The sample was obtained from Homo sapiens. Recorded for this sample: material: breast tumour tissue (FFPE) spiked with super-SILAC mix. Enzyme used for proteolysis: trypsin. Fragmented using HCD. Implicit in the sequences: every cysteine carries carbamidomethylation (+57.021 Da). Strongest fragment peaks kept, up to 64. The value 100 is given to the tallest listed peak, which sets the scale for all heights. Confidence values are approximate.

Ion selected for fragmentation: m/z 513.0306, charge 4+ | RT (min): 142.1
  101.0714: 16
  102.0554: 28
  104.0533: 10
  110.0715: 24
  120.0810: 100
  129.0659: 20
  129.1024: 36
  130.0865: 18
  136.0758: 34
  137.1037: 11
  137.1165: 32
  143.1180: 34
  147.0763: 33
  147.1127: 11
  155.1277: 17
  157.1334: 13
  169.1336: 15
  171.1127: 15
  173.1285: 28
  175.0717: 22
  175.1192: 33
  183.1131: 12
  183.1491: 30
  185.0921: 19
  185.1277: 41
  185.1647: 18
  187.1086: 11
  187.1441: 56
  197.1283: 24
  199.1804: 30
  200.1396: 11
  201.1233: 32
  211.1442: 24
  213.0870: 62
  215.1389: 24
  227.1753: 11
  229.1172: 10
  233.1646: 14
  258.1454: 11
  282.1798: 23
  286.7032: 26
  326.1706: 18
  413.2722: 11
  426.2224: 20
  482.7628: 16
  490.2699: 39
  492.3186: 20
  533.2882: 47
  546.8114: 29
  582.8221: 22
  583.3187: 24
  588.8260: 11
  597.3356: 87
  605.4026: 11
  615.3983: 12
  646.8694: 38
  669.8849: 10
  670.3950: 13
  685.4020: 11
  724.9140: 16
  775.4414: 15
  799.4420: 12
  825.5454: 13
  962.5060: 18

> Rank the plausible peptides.
1) SSPDLTGVVTIYEDLRRK (99%)

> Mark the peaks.
y9++ 597.3356
y7++ 490.2699
y10++ 646.8694
y1-H2O+ 129.1024
imm Y 136.0758
a2+ 147.0763
y8++ 546.8114
imm E 102.0554
y4++ 286.7032
b2+ 175.0717
y7-NH3+ 962.5060
int(PDL) 326.1706
y1-NH3+ 130.0865
y12++ 724.9140
y13++ 775.4414
y5-NH3+ 670.3950
y6-NH3+ 799.4420
y9-NH3++ 588.8260
y1+ 147.1127
int(TGV) 258.1454